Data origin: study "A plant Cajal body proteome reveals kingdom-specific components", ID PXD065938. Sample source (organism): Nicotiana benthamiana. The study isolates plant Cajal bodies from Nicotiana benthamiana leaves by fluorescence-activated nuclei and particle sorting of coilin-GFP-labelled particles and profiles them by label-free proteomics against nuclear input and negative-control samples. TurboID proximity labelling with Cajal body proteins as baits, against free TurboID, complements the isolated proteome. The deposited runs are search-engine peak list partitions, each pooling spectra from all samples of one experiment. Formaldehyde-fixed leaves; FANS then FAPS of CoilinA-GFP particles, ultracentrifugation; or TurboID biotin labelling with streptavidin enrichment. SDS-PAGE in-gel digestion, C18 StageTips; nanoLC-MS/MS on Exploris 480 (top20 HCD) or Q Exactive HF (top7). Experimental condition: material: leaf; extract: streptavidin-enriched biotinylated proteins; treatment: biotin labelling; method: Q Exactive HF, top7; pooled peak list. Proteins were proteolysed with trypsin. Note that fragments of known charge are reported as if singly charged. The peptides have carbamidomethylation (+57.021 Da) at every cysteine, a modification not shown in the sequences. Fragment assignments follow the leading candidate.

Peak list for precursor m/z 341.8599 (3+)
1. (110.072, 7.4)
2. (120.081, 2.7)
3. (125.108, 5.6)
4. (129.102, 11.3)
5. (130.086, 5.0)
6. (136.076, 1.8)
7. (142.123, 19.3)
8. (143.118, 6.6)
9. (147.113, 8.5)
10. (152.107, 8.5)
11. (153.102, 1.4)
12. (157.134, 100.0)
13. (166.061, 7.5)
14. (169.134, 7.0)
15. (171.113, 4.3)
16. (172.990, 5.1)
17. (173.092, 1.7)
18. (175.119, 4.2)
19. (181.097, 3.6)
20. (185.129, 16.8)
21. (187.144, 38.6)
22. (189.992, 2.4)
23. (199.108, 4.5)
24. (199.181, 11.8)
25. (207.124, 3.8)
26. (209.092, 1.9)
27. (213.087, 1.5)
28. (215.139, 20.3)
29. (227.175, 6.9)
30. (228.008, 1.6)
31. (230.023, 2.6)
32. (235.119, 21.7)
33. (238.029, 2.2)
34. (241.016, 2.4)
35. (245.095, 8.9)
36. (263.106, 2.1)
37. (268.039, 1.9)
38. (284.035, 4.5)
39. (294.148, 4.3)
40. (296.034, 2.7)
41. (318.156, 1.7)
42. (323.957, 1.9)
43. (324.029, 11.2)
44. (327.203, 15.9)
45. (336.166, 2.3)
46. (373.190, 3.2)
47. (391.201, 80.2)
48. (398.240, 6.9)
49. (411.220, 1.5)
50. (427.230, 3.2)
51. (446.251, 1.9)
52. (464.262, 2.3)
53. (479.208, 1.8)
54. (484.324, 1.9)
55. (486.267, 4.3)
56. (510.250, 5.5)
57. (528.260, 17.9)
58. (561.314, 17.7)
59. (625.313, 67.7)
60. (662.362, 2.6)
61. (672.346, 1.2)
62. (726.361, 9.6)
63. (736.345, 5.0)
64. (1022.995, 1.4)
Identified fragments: {"y1": 147.113, "y2": 294.148, "y3": 391.201, "y4": 528.260, "y5": 625.313, "y6": 726.361, "b2": 185.129, "y1-H2O": 129.102, "y1-NH3": 130.086, "y3-CH4SO": 327.203, "y3-H2O": 373.190, "y4-CH4SO": 464.262, "y4-H2O": 510.250, "y5-CH4SO": 561.314, "y6-CH4SO": 662.362, "y7-H2O++": 411.220, "a2": 157.134, "int. TP-CO": 171.113, "int. TP-H2O": 181.097, "int. LT-CO": 187.144, "int. TP": 199.108, "int. LL-CO": 199.181, "int. PH-CO": 207.124, "int. LT": 215.139, "int. LL": 227.175, "int. PH": 235.119, "int. PM[Oxidation]": 245.095, "int. TPH-H2O": 318.156, "int. TPH": 336.166, "int. PHPM[Oxidation]": 479.208, "H immonium": 110.072}
Leading candidate: ALLTPHPM[Oxidation]K (confidence 99%)
Chemical formula: C46H78N12O12S
Theoretical neutral mass: 1022.5583 Da
Error: -0.4 ppm
Intensity explained: 79%
Cleavages seen: 7 of 8
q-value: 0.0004
Observed mass: 1022.558 Da
Residues the ladder does not order: A1-L2